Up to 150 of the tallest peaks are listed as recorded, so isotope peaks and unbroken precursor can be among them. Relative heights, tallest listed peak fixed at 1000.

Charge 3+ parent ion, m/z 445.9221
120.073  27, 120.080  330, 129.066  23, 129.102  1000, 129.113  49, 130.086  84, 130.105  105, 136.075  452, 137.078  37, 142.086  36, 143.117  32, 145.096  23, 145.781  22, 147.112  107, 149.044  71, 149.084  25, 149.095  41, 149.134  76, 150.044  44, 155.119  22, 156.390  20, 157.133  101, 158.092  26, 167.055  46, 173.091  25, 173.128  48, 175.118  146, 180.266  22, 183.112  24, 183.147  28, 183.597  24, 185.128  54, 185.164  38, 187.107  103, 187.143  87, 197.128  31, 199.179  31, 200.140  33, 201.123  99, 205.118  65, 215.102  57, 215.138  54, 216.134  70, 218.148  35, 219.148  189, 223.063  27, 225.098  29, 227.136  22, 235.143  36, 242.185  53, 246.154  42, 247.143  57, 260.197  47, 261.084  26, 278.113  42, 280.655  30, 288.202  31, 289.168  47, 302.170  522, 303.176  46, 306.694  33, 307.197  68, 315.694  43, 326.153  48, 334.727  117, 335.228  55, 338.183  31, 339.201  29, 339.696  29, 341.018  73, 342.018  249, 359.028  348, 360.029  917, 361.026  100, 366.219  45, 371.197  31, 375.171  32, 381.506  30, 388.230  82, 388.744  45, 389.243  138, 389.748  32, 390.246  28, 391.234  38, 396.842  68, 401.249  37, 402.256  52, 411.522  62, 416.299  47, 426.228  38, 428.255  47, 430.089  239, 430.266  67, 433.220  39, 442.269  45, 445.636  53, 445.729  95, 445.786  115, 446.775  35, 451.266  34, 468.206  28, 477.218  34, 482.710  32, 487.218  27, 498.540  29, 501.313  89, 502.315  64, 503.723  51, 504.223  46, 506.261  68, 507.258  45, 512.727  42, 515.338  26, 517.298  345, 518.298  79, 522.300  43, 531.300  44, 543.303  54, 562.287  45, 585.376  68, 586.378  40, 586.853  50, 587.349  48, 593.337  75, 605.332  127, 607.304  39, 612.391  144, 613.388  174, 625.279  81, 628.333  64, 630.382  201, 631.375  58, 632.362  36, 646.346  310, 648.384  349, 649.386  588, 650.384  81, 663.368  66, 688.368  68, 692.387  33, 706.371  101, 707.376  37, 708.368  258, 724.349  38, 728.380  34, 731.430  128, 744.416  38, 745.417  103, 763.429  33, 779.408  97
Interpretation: YKVDVTLSKPK(+58.01) (confidence 0.15); alternatively YKVDVTLSK(+58.01)PK (confidence 0.10)
Neutral mass: 1334.744 Da
Peak identities (best match): {"136.075": "Y immonium", "137.078": "Y immonium 13C", "187.107": "y1-H2O", "205.118": "y1", "302.170": "y2", "303.176": "y2 13C", "315.694": "y5^2", "366.219": "y6^2", "391.234": "b3", "430.266": "y3", "442.269": "KVDV internal", "506.261": "b4", "517.298": "y4", "518.298": "y4 13C", "586.853": "y10^2", "605.332": "b5", "630.382": "y5", "688.368": "b6-H2O", "706.371": "b6", "707.376": "b6 13C", "731.430": "y6"}

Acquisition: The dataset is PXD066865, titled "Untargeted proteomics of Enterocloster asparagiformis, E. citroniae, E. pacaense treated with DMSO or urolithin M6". The sample: material: cell lysate; treatment: vehicle (DMSO); time: 4 h. Protease: trypsin. Mass spectrometer used: Orbitrap Fusion.